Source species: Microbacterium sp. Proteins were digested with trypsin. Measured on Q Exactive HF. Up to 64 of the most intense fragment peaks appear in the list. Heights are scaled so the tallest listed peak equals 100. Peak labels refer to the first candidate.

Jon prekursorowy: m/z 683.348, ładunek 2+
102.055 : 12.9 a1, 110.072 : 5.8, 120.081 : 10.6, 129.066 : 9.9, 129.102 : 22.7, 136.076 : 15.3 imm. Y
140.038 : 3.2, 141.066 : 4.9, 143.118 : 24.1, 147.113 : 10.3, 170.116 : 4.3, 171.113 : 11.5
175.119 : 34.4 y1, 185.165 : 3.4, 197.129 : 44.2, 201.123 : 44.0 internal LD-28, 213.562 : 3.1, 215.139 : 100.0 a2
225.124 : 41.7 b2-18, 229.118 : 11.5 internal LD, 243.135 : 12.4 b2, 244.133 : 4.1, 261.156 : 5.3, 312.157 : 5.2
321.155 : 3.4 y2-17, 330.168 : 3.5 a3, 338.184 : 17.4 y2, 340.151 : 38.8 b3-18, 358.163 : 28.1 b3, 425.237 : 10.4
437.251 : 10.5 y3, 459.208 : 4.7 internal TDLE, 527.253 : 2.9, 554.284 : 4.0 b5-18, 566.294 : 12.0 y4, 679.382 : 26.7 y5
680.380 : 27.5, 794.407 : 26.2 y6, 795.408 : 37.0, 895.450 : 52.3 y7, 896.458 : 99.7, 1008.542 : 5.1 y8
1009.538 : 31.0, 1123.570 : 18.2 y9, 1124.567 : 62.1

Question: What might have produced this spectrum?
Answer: ELDITDLEVYR
Estimated confidence: 99%
Runners-up: -